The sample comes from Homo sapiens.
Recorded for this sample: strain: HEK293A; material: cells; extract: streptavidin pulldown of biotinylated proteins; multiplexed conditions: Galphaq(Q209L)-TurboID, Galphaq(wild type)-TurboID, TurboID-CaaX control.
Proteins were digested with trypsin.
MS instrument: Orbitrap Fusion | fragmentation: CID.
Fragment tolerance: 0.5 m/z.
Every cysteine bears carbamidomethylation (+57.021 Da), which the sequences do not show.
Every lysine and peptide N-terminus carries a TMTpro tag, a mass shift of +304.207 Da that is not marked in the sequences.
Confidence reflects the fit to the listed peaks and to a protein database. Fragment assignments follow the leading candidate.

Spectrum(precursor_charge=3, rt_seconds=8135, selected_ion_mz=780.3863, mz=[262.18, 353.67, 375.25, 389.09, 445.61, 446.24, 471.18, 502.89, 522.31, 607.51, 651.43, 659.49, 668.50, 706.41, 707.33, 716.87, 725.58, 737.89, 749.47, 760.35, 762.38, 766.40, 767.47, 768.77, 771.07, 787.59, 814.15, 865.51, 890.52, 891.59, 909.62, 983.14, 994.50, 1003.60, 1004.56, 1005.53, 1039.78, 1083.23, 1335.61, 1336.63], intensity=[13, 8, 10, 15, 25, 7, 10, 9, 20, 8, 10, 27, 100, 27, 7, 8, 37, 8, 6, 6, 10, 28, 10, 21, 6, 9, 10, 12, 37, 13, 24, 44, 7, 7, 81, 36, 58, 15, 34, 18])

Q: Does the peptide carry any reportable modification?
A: None.

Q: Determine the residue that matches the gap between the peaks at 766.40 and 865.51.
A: A difference of 99.11 is observed; it matches valine (V), residue mass 99.07.

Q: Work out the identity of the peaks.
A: 262.18: y2 +SR, 375.25: y3 +L, 522.31: y4 +F, 651.43: y5 +E, 766.40: y6 +D, 865.51: y7 +V, 994.50: y8 +E, 1335.61: y11 +PED, 668.50: y11(2+), 725.58: y12(2+) +N, 706.41: b4, 353.67: b4(2+), 890.52: b6 +AL, 1004.56: b7 +N, 502.89: b7(2+), 737.89: b11(2+), 787.59: b12(2+) +V, 909.62: b14(2+) +DE, 983.14: b15(2+) +F, 1039.78: b16(2+) +L, 1083.23: b17(2+) +S, 659.49: y11-H2O(2+), 760.35: b5-NH3, 707.33: b4 isotope, 767.47: y6 isotope, 891.59: b6 isotope, 1005.53: b7 isotope, 1336.63: y11 isotope

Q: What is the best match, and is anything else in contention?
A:
#1 GTQDALNPEDEVDEFLSR	99%

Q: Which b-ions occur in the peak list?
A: b4, b6, b7, b11, b12, b14, b15, b16 and b17.

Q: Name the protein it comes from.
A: Adenylate cyclase type 6 (ADCY6, O43306), residues 613 to 630.

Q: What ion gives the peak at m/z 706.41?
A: At m/z 706.41 the ion is b4, which denotes the first 4 residues (GTQD), charge 1+.